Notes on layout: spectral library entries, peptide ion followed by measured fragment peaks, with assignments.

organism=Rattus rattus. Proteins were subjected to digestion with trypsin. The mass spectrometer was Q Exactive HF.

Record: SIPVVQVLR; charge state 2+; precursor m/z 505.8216
<peaks>
'70.066' '100' "imm(P)"
'72.082' '16' "imm(V)"
'84.045' '7' "imm(Q-NH3)"
'84.081' '10'
'85.482' '3'
'86.097' '50' "imm(L/I)"
'87.056' '8'
'91.055' '3'
'93.719' '3'
'95.666' '3'
'101.071' '3' "imm(Q)"
'109.801' '3'
'110.072' '5'
'112.087' '4' "imm(R-NH3)"
'116.071' '5'
'118.720' '3'
'120.081' '18'
'129.102' '14'
'136.076' '40'
'138.237' '4'
'153.717' '3'
'169.134' '72' "int PV-CO"
'169.143' '2'
'173.128' '76' "a2"
'175.119' '21' "y1"
'181.097' '6'
'197.129' '39' "int PV"
'201.123' '7' "b2"
'207.112' '3'
'226.490' '3'
'228.133' '7' "int VQ"
'236.110' '4'
'244.126' '3'
'288.202' '5' "y2"
'296.196' '6' "int PVV"
'299.060' '4'
'303.215' '8'
'303.382' '3'
'327.202' '9' "int VVQ"
'370.247' '4' "y3-NH3"
'387.273' '7' "y3"
'405.764' '8' "y7²⁺"
'418.368' '3'
'424.253' '8' "int PVVQ"
'498.303' '3' "y4-NH3"
'515.327' '21' "y4"
'574.967' '4'
'614.398' '74' "y5"
'713.467' '30' "y6"
'810.515' '43' "y7"
'925.290' '4'
</peaks>
Confidence: very high, 99%

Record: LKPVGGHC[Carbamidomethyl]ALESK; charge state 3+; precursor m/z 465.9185
<peaks>
'101.108' '1' "imm(K)"
'102.055' '1' "imm(E)"
'110.072' '8' "imm(H)"
'120.081' '3'
'127.087' '1'
'129.102' '100' "y1-H2O"
'130.086' '5' "y1-NH3"
'147.113' '6' "y1"
'169.133' '20'
'175.119' '2'
'190.099' '2'
'191.118' '1'
'195.087' '1'
'197.138' '5'
'216.134' '4' "y2-H2O"
'225.159' '2' "b2-NH3"
'232.074' '2'
'234.145' '12' "y2"
'242.186' '3' "b2"
'252.109' '3' "int GGH"
'298.096' '1'
'304.633' '2'
'306.254' '1'
'340.154' '2'
'345.175' '3' "y3-H2O"
'351.176' '1' "int VGGH"
'363.187' '2' "y3"
'376.192' '1'
'385.523' '1' "y11³⁺"
'396.701' '1'
'412.138' '3' "int GGHC[Carbamidomethyl]"
'420.235' '3'
'422.700' '2' "y7²⁺"
'469.289' '1'
'479.726' '5' "y9²⁺"
'483.176' '4'
'529.255' '3' "y10²⁺"
'547.306' '3' "y5"
'577.783' '3' "y11²⁺"
'582.251' '1'
'596.261' '4'
'651.287' '1'
'679.297' '4'
'707.339' '3' "y6"
'725.301' '3'
'844.381' '1' "y7"
'921.424' '2'
'958.446' '5' "y9"
'959.427' '1'
'1057.493' '2' "y10"
'1155.236' '1'
</peaks>
Confidence: very high, 99%

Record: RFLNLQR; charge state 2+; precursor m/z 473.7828
<peaks>
'67.927' '14'
'70.066' '94'
'71.050' '5'
'72.081' '27'
'74.061' '6'
'84.045' '28' "imm(Q-NH3)"
'84.081' '23'
'86.097' '100' "imm(L/I)"
'87.056' '7' "imm(N)"
'101.071' '26' "imm(Q)"
'102.055' '9'
'110.072' '12'
'112.087' '27' "imm(R-NH3)"
'115.087' '10'
'116.071' '16'
'120.081' '26' "imm(F)"
'129.102' '28'
'130.086' '5'
'136.076' '18'
'140.082' '6'
'147.113' '8'
'154.061' '6'
'157.109' '11' "y1-H2O"
'158.092' '19' "y1-NH3"
'175.119' '70' "y1"
'183.114' '6'
'200.138' '6' "int LN-CO"
'217.134' '10'
'226.120' '5'
'228.134' '11' "int LN"
'244.143' '6'
'244.165' '10'
'245.131' '8'
'245.168' '17'
'259.155' '18'
'268.139' '6'
'287.149' '6' "b2-NH3"
'304.175' '8' "b2"
'373.152' '5'
'389.267' '8' "a3"
'417.260' '12' "b3"
'465.268' '42' "parent-NH3²⁺"
'513.274' '5' "y4-NH3"
'514.277' '13' "b4-NH3"
'530.302' '7' "y4"
'531.303' '33' "b4"
'599.363' '9'
'616.395' '26' "a5"
'617.391' '8'
'627.356' '6' "b5-NH3"
'642.930' '6'
'643.390' '9' "y5"
'644.384' '19' "b5"
'661.403' '5'
'790.453' '22' "y6"
'820.186' '5'
</peaks>
Confidence: very high, 99%